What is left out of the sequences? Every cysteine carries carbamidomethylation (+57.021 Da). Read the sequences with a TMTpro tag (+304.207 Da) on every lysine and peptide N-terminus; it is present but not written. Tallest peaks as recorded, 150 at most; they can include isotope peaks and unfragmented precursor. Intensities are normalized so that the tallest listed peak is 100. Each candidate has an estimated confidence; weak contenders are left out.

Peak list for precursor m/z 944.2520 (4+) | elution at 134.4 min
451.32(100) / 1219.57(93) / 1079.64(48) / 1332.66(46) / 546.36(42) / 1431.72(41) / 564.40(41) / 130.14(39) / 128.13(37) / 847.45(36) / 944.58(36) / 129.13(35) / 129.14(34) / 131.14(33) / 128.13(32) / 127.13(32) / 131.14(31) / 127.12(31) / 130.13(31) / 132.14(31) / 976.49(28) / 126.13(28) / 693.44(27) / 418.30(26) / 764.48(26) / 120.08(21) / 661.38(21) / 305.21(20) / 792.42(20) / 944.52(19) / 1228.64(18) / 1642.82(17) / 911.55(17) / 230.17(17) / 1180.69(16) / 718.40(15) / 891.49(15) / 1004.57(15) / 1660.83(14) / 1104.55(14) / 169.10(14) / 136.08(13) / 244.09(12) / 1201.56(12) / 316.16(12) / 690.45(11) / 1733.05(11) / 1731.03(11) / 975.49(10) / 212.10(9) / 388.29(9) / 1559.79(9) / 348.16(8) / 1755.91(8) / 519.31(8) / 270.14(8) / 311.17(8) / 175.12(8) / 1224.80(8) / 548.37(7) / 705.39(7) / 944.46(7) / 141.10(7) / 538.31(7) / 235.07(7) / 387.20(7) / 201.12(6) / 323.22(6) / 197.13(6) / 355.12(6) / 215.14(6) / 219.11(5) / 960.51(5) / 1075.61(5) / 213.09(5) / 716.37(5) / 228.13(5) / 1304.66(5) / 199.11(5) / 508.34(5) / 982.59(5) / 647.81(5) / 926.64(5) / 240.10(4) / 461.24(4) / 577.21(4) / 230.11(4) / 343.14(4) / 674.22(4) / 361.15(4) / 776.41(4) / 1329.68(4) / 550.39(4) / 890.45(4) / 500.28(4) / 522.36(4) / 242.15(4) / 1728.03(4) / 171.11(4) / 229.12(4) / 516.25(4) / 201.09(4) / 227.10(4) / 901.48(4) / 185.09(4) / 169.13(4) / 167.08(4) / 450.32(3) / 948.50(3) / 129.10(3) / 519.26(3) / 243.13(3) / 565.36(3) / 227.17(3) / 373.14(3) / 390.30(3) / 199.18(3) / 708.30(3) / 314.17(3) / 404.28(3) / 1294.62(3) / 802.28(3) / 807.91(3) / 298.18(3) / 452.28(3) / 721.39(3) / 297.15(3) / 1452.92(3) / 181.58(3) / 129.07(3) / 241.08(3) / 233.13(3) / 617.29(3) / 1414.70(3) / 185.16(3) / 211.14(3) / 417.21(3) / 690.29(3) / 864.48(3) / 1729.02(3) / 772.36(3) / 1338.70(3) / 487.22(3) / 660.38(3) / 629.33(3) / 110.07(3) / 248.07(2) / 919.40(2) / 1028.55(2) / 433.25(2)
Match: LQN[Deamidated]GEEQDLVQTLSCLSM[Oxidation]IITPAFAELK - very strong, 99%
Modified residues: deamidation on N3 and oxidation on M18
Chemical formula: C153[13C]14H275N35[15N]4O54S2
Monoisotopic mass: 3772.9764 Da
Bonds covered: 20 of 27
Source protein: Serine/threonine-protein kinase 26 (Stk26, Q99JT2)
Organism: Mus musculus
Precursor neutral mass: 3772.979 Da
What each peak is: y1 (451.32), y2 (564.40), y3 (693.44), y4 (764.48), y5 (911.55), y6 (982.59), y7 (1079.64), y8 (1180.69), b1 (418.30), b2 (546.36), b3 (661.38), b4 (718.40), b5 (847.45), b6 (976.49), b7 (1104.55), b8 (1219.57), b9 (1332.66), b10 (1431.72), b11 (1559.79), b12 (1660.83), b8-H2O (1201.56), b10-NH3 (1414.70), b12-H2O (1642.82), b13-H2O (1755.91), a1 (390.30), a6 (948.50), a9 (1304.66), internal PA-CO (141.10), internal PA (169.10), internal TP-CO (171.11), internal TL-H2O (197.13), internal TP (199.11), internal II-CO (199.18), internal AE (201.09), internal LS (201.12), internal QT-H2O (212.10), internal TL (215.14), internal AF (219.11), internal II (227.17), internal VQ (228.13), internal DL (229.12), internal QT (230.11), internal SM[Oxidation] (235.07), internal EL (243.13), internal QN[Deamidated] (244.09), internal SC (248.07), internal TPA (270.14), internal AEL (314.17), internal PAF (316.16), internal LSC-H2O (343.14), internal LSM[Oxidation] (348.16), internal EQD-H2O (355.12), internal LSC (361.15), internal EQD (373.14), internal PAFA (387.20), internal TPAF (417.21), internal LSM[Oxidation]I (461.24), internal PAFAE (516.25), internal PAFAEL (629.33), Imm-F (120.08), cleaved tag (305.21), reporter ion (126.13), reporter ion (127.12), reporter ion (127.13), reporter ion (128.13), reporter ion (128.13), reporter ion (129.13), reporter ion (129.14), reporter ion (130.13), reporter ion (130.14), reporter ion (131.14), reporter ion (131.14), reporter ion (132.14)

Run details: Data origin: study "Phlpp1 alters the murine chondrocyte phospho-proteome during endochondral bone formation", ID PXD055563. Sample species: Mus musculus. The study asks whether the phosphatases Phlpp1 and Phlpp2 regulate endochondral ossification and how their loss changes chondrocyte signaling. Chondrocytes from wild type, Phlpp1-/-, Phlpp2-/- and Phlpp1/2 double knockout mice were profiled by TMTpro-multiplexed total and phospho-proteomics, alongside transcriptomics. Experimental condition: material: chondrocytes; extract: total protein (unenriched); fraction: 03. Proteolysis was carried out with trypsin. Instrument for these spectra: Orbitrap Fusion Lumos.